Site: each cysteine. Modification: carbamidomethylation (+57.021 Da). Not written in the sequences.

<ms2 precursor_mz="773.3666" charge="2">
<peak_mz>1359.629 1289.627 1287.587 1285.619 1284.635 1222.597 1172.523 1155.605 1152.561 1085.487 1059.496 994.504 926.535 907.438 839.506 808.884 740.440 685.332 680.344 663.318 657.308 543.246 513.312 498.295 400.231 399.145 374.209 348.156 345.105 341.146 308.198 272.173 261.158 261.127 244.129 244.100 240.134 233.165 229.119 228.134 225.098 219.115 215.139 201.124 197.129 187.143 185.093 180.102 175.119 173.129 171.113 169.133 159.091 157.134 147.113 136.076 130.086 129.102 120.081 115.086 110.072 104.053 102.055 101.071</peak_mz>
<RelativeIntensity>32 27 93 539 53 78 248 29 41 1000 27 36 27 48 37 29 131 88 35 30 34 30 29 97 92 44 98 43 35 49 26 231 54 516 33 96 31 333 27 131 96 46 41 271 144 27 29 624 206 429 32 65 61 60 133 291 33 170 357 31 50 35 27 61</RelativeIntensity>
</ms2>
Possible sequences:
* LM[+15.9949]LSPTSDEFSFR (confidence 90%)
PTMs: oxidation on M2
Elemental formula: C68H104N16O23S
Precursor error: +0.4 ppm
Bond coverage: 5 of 12
Observed mass: 1544.719 Da
Stretches of unproven order: L1-M2, P5-D8, E9-F12
Explained peaks:
- 102.055: immonium E
- 104.053: immonium M
- 120.081: immonium F
- 175.119: y(1)
- 197.129: b(2)-64
- 261.127: b(2)
- 348.156: internal-M[+15.9949]LS
- 374.209: b(3)
- 543.246: y(9)(2+)
- 685.332: y(5)
- 1085.487: y(9)
- 1172.523: y(10)
- 1285.619: y(11)

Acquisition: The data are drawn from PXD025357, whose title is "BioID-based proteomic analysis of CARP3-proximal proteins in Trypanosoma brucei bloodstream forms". Source species: Trypanosoma brucei. The sample: material: cells; time: bloodstream form. The sample was digested using trypsin. Tandem mass spectra were obtained on Q Exactive. Fragment peaks have been charge-reduced to 1+ wherever their charge could be determined.